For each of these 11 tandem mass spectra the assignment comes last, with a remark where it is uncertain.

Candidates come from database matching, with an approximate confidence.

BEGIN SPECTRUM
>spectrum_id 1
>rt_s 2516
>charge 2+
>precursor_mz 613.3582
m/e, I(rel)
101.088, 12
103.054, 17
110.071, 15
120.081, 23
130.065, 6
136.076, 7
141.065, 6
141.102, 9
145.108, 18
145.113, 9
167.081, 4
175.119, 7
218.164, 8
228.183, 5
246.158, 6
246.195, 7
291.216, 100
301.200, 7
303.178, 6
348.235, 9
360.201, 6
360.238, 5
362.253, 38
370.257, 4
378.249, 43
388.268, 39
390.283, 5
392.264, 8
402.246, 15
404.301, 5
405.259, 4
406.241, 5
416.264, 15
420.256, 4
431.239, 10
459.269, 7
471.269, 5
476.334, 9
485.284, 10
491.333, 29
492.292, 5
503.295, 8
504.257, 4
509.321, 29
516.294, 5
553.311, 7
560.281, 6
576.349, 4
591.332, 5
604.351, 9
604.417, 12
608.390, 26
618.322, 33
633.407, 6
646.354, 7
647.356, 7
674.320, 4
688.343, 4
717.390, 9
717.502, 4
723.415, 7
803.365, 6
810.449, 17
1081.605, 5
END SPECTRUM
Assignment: (+144.10)-TGISDVFAK(+144.10), 0.99
Cleavages seen: 8 of 8; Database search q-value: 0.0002; Species: Homo sapiens; Precursor neutral mass: 1224.702 Da
Explained peaks: imm F = 120.08 | intact tag = 145.11 | a1 = 218.16 | b1 = 246.16 | y1 = 291.22 | b2 = 303.18 | y2 = 362.25 | a3 = 388.27 | b3 = 416.26 | b4-18 = 485.28 | y3-17 = 492.29 | b4 = 503.30 | y3 = 509.32 | prec-18(2+) = 604.35 | y4 = 608.39 | b5 = 618.32 | b6 = 717.39 | y5 = 723.42 | y6 = 810.45

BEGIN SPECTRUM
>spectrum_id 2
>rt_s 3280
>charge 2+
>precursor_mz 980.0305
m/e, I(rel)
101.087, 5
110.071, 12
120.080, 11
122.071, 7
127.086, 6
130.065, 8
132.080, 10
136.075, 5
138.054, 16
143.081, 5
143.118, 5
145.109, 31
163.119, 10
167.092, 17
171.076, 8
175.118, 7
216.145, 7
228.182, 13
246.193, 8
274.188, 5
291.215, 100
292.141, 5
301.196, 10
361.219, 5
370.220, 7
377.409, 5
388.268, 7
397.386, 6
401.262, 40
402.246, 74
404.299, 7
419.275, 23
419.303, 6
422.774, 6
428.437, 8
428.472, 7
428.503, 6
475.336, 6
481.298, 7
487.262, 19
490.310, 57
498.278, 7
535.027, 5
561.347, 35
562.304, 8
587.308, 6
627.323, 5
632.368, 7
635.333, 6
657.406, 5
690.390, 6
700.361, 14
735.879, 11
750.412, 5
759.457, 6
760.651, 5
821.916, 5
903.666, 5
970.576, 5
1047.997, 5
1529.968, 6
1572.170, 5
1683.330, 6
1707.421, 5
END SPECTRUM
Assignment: (+144.10)-AATSRYTLNFEAAQK(+144.10), 0.90
Cleavages seen: 6 of 14; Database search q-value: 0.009; Species: Homo sapiens; Precursor neutral mass: 1958.046 Da
Explained peaks: imm F = 120.08 | imm Y = 136.08 | int AA = 143.08 | intact tag = 145.11 | b1 = 216.15 | y1-17 = 274.19 | y1 = 291.22 | b3-18 = 370.22 | y2-18 = 401.26 | y2-17 = 402.25 | y2 = 419.28 | y3 = 490.31 | y4 = 561.35 | b10(2+) = 635.33 | y5 = 690.39

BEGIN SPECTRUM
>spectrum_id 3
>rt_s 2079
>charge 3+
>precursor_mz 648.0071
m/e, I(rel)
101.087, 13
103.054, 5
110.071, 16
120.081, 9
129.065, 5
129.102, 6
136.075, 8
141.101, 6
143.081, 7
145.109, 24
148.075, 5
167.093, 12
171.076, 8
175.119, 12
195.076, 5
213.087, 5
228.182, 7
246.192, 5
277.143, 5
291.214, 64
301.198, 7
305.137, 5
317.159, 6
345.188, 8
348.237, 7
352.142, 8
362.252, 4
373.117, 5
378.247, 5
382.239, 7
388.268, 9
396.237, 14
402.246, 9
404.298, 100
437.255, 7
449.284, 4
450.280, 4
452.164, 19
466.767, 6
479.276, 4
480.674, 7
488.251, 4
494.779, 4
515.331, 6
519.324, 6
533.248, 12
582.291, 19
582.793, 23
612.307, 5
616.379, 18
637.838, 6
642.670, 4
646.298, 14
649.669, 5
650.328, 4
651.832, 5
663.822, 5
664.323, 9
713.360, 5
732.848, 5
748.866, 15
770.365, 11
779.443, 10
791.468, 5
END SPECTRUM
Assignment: (+144.10)-C(+57.02)TLK(+144.10)PC(+57.02)DYPDIK(+144.10), 0.99
Cleavages seen: 7 of 11; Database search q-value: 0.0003; Species: Homo sapiens; Precursor neutral mass: 1940.999 Da
Explained peaks: imm Y = 136.08 | intact tag = 145.11 | a1 = 277.14 | y1 = 291.21 | b1 = 305.14 | int PC(+57.02)D = 373.12 | b4(2+) = 396.24 | y2 = 404.30 | y3 = 519.32 | b7(2+) = 582.29 | b7(2+) M+1 = 582.79 | y4 = 616.38 | b8(2+) = 663.82 | y5 = 779.44 | b4 = 791.47

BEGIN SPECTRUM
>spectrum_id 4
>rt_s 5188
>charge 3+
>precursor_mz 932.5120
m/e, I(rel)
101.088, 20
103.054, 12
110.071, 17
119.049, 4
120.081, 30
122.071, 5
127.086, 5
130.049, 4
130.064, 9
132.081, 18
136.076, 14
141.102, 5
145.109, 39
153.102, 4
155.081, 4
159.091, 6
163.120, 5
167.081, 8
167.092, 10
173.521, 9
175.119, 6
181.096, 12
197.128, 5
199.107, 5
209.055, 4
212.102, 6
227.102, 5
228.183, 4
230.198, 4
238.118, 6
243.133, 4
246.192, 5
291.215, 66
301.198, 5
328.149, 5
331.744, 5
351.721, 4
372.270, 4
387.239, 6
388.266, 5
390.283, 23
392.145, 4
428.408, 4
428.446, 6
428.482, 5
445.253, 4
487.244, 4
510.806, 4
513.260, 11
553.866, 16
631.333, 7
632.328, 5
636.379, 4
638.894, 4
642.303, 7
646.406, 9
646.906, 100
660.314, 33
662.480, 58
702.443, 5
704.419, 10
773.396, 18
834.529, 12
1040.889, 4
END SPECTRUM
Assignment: (+144.10)-MGPTELLIEMEDWK(+144.10)GDK(+144.10)VK(+144.10), 0.99
Cleavages seen: 9 of 18; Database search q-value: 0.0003; Species: Homo sapiens; Precursor neutral mass: 2794.514 Da
Explained peaks: int GP-28 = 127.09 | intact tag = 145.11 | int GP = 155.08 | imm W = 159.09 | int PT-18 = 181.10 | int PT = 199.11 | int EL = 243.13 | y1 = 291.22 | int PTE = 328.15 | y3(2+) = 331.74 | y2-18 = 372.27 | y2 = 390.28 | int K(+144.10)GD = 445.25 | b4-18 = 513.26 | y6(2+) = 553.87 | int DWK(+144.10)G = 631.33 | b5-18 = 642.30 | y7(2+) = 646.91 | b5 = 660.31 | y3 = 662.48 | y8(2+) = 704.42 | b6 = 773.40 | y5 = 834.53

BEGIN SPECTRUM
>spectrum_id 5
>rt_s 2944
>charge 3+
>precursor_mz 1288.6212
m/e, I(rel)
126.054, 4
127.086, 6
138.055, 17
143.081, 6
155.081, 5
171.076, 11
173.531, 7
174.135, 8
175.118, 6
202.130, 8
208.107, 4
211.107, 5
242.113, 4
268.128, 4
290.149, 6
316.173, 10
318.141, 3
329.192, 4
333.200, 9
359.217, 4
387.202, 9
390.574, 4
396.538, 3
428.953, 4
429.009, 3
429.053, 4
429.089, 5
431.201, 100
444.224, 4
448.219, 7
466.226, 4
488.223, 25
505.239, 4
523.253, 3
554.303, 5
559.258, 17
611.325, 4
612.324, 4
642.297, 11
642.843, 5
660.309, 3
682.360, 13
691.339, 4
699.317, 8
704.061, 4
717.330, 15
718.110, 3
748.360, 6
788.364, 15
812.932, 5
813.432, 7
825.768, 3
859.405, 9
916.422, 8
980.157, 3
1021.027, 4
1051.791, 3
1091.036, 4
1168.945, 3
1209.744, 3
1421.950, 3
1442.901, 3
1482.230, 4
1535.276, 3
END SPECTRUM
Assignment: (+144.10)-NGDGSLLYSVVNTAEPDADEEETHPVDLSSLSSK(+144.10), 0.55; or (+144.10)-GHQAGRRMDMDSSHSITLQPTANPNTGLVEDLDR, 0.15; or something unlisted, 0.30
Precursor neutral mass: 3862.842 Da
Explained peaks for the first candidate: b2 = 316.17 | y5(2+) = 333.20 | b3 = 431.20 | b4 = 488.22

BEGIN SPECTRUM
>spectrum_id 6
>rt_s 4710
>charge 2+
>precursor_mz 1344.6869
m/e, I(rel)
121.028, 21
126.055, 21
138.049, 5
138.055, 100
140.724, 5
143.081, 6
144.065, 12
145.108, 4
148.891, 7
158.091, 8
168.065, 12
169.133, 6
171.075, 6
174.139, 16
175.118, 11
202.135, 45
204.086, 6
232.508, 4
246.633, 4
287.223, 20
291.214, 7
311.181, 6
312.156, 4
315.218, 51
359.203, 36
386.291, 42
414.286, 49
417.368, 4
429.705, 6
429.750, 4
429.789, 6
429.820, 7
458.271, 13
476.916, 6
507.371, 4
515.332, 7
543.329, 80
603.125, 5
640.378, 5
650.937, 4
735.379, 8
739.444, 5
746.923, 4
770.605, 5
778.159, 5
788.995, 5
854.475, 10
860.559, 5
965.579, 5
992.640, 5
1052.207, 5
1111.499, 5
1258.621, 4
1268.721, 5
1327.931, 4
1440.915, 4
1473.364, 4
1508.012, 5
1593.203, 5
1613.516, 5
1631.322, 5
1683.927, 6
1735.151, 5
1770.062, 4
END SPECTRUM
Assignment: (+144.10)-GLVEPVDVVDNADGTQTVNYVPSR, 0.90
Cleavages seen: 11 of 23; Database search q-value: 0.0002; Species: Homo sapiens; Precursor neutral mass: 2687.359 Da
Explained peaks: intact tag = 145.11 | y1-17 = 158.09 | a1 = 174.14 | y1 = 175.12 | b1 = 202.14 | a2 = 287.22 | int PVD = 312.16 | b2 = 315.22 | y3 = 359.20 | a3 = 386.29 | b3 = 414.29 | y4 = 458.27 | a4 = 515.33 | b4 = 543.33 | b5 = 640.38 | y6 = 735.38 | b6 = 739.44 | b7 = 854.48

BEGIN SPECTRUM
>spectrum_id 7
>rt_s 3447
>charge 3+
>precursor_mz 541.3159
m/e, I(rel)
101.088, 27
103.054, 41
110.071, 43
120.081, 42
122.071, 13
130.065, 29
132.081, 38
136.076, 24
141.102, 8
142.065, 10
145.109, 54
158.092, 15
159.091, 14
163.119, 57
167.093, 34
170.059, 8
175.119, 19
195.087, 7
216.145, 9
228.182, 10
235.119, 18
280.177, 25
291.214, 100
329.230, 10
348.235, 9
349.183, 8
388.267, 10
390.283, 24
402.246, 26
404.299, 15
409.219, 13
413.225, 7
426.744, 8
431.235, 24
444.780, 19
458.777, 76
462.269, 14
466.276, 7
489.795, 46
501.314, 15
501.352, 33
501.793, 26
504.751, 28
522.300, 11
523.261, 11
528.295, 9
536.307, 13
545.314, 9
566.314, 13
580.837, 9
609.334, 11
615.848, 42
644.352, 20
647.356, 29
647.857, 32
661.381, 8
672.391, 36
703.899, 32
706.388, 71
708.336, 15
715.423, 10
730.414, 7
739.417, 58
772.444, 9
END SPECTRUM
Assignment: (+144.10)-ALWEK(+144.10)PFISSR, 0.99
Cleavages seen: 8 of 10; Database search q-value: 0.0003; Species: Homo sapiens; Precursor neutral mass: 1620.926 Da
Explained peaks: imm F = 120.08 | intact tag = 145.11 | y1-17 = 158.09 | imm W = 159.09 | y1 = 175.12 | b1 = 216.15 | b2 = 329.23 | y3 = 349.18 | b5(2+) = 458.78 | y4 = 462.27 | y7(2+) = 489.80 | y8-18(2+) = 545.31 | b7(2+) = 580.84 | y5 = 609.33 | b4 = 644.35 | y9(2+) = 647.36 | y9(2+) M+1 = 647.86 | y10(2+) = 703.90 | y6 = 706.39

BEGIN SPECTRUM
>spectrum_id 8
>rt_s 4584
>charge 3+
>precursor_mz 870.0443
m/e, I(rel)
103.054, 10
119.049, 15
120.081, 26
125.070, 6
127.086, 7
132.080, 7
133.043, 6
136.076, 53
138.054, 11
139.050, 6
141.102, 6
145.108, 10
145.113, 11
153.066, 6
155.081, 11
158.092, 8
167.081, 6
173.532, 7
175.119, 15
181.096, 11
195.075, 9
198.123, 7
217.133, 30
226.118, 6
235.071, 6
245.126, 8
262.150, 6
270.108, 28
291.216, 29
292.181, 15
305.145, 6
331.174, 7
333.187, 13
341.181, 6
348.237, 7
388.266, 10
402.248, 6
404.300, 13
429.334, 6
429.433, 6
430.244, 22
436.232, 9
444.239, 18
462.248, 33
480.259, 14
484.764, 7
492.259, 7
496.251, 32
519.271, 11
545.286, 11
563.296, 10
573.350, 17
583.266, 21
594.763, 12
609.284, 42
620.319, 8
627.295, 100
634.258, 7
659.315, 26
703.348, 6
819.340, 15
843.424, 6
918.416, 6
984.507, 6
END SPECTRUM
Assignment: (+144.10)-FSTM(+15.99)PFLYC(+57.02)NPGDVC(+57.02)YYASR, 0.90
Cleavages seen: 11 of 19; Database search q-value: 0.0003; Species: Homo sapiens; Precursor neutral mass: 2607.111 Da
Explained peaks: imm F = 120.08 | int PG-28 = 127.09 | imm C(cam) = 133.04 | imm Y = 136.08 | intact tag = 145.11 | int PG = 155.08 | y1-17 = 158.09 | y1 = 175.12 | y2-17 = 245.13 | y2 = 262.15 | int PGD = 270.11 | b1 = 292.18 | y3 = 333.19 | b3-18 = 462.25 | b3 = 480.26 | y4 = 496.25 | b4-64 = 563.30 | b4-18 = 609.28 | b4 = 627.30 | y5 = 659.32 | y6 = 819.34 | y7 = 918.42 | b7 = 984.51

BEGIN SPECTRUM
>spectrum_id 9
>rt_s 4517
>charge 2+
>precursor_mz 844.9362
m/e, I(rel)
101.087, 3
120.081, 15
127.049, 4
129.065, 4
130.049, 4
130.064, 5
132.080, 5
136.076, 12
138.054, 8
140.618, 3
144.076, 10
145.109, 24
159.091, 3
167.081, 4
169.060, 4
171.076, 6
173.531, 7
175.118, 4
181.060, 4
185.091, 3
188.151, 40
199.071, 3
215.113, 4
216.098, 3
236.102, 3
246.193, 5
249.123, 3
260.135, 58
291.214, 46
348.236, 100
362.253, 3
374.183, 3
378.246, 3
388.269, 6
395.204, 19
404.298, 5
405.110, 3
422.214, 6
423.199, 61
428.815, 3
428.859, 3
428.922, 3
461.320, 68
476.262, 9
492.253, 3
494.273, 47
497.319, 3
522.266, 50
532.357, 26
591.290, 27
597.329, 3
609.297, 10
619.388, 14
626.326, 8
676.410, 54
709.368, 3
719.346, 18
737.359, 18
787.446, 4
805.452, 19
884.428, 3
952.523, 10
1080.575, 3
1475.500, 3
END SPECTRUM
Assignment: (+144.10)-DYVSQFEGSALGK(+144.10), 0.99
Cleavages seen: 12 of 12; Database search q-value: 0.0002; Species: Homo sapiens; Precursor neutral mass: 1687.858 Da
Explained peaks: imm F = 120.08 | imm Y = 136.08 | intact tag = 145.11 | int SQ = 216.10 | b1 = 260.14 | y1 = 291.21 | y2 = 348.24 | a2 = 395.20 | b2 = 423.20 | y3 = 461.32 | a3 = 494.27 | b3 = 522.27 | y4 = 532.36 | b4-18 = 591.29 | b4 = 609.30 | y5 = 619.39 | y6 = 676.41 | b5-18 = 719.35 | b5 = 737.36 | y7-18 = 787.45 | y7 = 805.45 | b6 = 884.43 | y8 = 952.52 | y9 = 1080.58

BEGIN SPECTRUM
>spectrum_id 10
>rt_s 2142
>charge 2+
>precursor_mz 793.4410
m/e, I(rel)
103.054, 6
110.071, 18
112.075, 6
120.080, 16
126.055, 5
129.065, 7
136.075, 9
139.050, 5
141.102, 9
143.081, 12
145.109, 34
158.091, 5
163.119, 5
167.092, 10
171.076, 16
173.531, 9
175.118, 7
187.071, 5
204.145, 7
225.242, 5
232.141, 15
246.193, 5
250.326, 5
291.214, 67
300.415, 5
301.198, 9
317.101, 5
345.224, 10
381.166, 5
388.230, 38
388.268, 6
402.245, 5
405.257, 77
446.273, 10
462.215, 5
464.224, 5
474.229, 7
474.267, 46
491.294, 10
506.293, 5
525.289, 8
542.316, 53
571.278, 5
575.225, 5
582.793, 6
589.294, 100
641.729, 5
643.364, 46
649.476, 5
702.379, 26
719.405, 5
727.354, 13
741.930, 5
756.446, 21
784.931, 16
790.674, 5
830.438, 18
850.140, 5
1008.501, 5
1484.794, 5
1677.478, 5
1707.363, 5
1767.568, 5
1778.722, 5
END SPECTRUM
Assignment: (+144.10)-SLEDLQLTHNK(+144.10), 0.99
Cleavages seen: 10 of 10; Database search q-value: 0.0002; Species: Homo sapiens; Precursor neutral mass: 1584.867 Da
Explained peaks: imm H = 110.07 | intact tag = 145.11 | a1 = 204.15 | b1 = 232.14 | y1 = 291.21 | b2 = 345.22 | y2-17 = 388.23 | y2 = 405.26 | a3 = 446.27 | b3 = 474.27 | y3-17 = 525.29 | y3 = 542.32 | b4-18 = 571.28 | b4 = 589.29 | y4 = 643.36 | b5 = 702.38 | y5 = 756.45 | prec-17(2+) = 784.93 | b6 = 830.44

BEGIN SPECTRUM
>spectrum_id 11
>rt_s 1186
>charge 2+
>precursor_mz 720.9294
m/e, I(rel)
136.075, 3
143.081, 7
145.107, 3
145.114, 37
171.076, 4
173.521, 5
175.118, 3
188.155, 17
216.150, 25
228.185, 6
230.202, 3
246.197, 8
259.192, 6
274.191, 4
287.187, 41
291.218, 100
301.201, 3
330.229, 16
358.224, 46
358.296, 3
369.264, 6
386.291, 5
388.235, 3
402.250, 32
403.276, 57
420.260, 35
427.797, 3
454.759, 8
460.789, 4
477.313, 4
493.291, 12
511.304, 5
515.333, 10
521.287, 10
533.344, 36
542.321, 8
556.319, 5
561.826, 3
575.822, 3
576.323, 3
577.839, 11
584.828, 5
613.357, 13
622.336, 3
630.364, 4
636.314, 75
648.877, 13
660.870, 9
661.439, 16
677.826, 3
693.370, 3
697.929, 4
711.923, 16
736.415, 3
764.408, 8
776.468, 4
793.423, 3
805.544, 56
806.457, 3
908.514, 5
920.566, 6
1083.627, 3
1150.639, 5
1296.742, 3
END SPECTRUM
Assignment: (+144.10)-AAAYDK(+144.10)LEK(+144.10), 0.99
Cleavages seen: 8 of 8; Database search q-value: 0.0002; Species: Homo sapiens; Precursor neutral mass: 1439.844 Da
Explained peaks: imm Y = 136.08 | int AA = 143.08 | a1 = 188.16 | b1 = 216.15 | a2 = 259.19 | y1-17 = 274.19 | b2 = 287.19 | y1 = 291.22 | a3 = 330.23 | b3 = 358.22 | int K(+144.10)L-28 = 358.30 | int K(+144.10)L = 386.29 | int DK(+144.10) = 388.24 | y2-18 = 402.25 | y4(2+) = 403.28 | y2 = 420.26 | b6(2+) = 454.76 | y5(2+) = 460.79 | a4 = 493.29 | b7(2+) = 511.30 | y3-18 = 515.33 | b4 = 521.29 | y3 = 533.34 | y6(2+) = 542.32 | b8(2+) = 575.82 | b8(2+) M+1 = 576.32 | y7(2+) = 577.84 | y8(2+) = 613.36 | int AYDK(+144.10) = 622.34 | int DK(+144.10)LE = 630.36 | b5 = 636.31 | prec-18(2+) = 711.92 | y4 = 805.54 | b6 = 908.51 | y5 = 920.57 | y6 = 1083.63 | b8 = 1150.64

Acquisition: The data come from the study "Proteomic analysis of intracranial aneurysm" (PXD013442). In terms of species, the sample is from Homo sapiens. Sample conditions: material: brain vessel tissue; groups in itraq mix: control and three intracranial aneurysm subgroups (pooled). The proteins had been digested by trypsin. Fragmentation by HCD; spectra measured on LTQ Orbitrap.